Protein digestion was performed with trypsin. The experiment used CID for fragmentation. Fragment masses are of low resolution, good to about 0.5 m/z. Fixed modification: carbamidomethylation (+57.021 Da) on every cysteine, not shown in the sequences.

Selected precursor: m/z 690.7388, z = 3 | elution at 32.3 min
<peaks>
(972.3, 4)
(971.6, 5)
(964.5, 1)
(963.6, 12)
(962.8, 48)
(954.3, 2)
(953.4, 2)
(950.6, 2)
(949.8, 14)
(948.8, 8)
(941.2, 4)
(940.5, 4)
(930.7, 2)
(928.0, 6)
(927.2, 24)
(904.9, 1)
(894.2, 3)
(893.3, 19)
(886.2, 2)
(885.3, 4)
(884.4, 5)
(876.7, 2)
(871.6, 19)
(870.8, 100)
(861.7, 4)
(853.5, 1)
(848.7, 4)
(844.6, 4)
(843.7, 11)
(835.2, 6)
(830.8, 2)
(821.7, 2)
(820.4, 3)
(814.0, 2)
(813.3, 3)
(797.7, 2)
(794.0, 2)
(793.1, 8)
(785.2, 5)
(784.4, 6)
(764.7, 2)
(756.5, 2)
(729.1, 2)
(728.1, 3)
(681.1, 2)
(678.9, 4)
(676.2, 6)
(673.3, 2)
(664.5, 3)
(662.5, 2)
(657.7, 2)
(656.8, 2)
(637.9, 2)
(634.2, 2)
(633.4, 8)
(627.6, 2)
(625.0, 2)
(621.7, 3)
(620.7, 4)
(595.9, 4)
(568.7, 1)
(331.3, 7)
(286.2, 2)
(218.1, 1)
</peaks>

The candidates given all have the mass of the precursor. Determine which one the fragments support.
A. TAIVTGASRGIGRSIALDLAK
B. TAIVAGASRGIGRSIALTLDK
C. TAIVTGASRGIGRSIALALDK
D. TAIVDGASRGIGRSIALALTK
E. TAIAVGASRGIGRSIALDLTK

A
Matched b and y ions: 17 for A, 9 for B, 15 for C, 13 for D and 6 for E.

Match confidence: 0.99
Peak labels: 331.3 (y3), 664.5 (b14^2+), 793.1 (y16^2+), 843.7 (y17^2+), 870.8 (b18^2+), 893.3 (y18^2+), 927.2 (b19^2+), 949.8 (y19^2+), 962.8 (b20^2+)